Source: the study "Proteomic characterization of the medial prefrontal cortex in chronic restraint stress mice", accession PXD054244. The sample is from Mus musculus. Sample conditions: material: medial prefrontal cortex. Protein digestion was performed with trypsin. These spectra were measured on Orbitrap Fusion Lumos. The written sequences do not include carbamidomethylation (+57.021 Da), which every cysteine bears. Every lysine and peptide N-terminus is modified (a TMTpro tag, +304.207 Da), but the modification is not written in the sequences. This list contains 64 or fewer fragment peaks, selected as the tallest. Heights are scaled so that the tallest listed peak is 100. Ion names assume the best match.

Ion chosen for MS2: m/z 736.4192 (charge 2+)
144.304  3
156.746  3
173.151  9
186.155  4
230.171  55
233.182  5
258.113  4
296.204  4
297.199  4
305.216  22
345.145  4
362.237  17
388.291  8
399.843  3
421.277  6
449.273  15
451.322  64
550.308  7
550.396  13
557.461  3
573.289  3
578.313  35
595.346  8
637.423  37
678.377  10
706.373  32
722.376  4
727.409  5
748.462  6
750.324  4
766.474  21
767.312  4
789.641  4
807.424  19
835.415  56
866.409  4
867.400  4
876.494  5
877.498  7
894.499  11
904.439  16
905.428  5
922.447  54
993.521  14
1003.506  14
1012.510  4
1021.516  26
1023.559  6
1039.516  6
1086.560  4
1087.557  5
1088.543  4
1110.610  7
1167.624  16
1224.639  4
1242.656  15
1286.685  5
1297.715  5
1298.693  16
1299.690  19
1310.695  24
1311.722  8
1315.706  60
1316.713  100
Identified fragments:
y1 +K: 451.322
y2 +V: 550.396
y3 +S: 637.423
y4 +E: 766.474
y7 +SEQ: 1110.610
b1 +G: 362.237
b2 +S: 449.273
b3 +E: 578.313
b4 +Q: 706.373
b5 +E: 835.415
b6 +S: 922.447
b7 +V: 1021.516
y4-H2O: 748.462
y5-NH3: 877.498
b6-H2O: 904.439
b6-NH3: 905.428
b7-H2O: 1003.506
a2: 421.277
a4: 678.377
a5: 807.424
a7: 993.521
p-H2O++: 727.409
internal-SEQ: 345.145
intact tag: 305.216
Proposed peptide: GSEQESVK [secure, 99%]
Monoisotopic mass: 1470.8175 Da | Explained intensity: 52% | Backbone bonds with an ion: 7 of 7 | Protein: cAMP-dependent protein kinase catalytic subunit alpha (Prkaca, P05132) | Taxon: Mus musculus | Order not shown by the fragments: none